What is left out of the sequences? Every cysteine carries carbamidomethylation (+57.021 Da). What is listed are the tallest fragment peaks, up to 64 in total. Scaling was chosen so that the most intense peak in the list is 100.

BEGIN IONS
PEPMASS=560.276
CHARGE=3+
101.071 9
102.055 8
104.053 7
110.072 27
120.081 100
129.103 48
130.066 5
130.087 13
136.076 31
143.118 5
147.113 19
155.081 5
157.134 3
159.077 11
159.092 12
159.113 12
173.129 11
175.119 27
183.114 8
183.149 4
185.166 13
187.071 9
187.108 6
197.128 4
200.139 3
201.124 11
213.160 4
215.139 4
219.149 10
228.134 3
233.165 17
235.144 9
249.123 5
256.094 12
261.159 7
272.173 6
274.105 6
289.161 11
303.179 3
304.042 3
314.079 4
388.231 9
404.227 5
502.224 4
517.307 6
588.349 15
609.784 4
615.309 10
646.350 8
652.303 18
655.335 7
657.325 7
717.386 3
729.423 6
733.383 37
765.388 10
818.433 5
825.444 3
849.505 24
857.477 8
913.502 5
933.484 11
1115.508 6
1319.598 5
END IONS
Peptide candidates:
1. FLVTSDNHLGYQER: 90%
Bonds covered: 6 of 13
Source protein: Endo/exonuclease Mre11 (30M24.385, Q586P4)
Organism: Trypanosoma brucei
Explained peaks:
101.071  imm Q
102.055  imm E
110.072  imm H
120.081  imm F
136.076  imm Y
175.119  y1
233.165  a2
261.159  b2
609.784  y10++
615.309  b11-H2O++
652.303  y5
765.388  y6
1319.598  y11

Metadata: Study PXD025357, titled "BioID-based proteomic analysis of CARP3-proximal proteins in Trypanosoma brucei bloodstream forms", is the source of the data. The sample material stems from Trypanosoma brucei. Enzyme used for proteolysis: trypsin. Instrument | Q Exactive. Fragment m/z values are singly charged equivalents where a charge could be assigned, and as recorded otherwise.